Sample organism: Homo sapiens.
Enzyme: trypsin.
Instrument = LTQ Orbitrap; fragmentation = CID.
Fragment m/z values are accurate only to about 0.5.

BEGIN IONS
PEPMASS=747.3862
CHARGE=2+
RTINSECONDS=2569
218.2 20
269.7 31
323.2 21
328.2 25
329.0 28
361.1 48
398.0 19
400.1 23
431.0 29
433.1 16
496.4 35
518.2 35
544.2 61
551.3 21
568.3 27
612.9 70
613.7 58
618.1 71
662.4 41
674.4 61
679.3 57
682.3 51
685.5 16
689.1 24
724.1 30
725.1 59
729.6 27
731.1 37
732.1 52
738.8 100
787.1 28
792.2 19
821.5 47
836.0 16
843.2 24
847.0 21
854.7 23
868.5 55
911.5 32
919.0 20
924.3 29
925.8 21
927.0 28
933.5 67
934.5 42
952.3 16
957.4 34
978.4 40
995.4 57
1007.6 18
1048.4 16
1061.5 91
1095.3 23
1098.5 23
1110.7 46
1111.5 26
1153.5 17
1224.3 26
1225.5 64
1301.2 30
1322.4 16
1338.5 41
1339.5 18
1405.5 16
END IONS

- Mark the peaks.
  b10 1061.5
y10++ or b11++ 612.9
b9 933.5
y5 674.4
y8 995.4
y9 1110.7
b9 isotope 934.5
b12 1338.5
y11++ 662.4
y7 924.3
y9 isotope 1111.5
b12 isotope 1339.5
y3 433.1

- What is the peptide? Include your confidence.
  VAVNDAHLLQYNH
Estimated probability: 99%

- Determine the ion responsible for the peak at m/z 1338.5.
  Ion b12 is the peak at m/z 1338.5: the first 12 residues (VAVNDAHLLQYN), charge 1+.

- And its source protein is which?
  Galectin-3 (LGALS3, P17931), residues 211 to 223.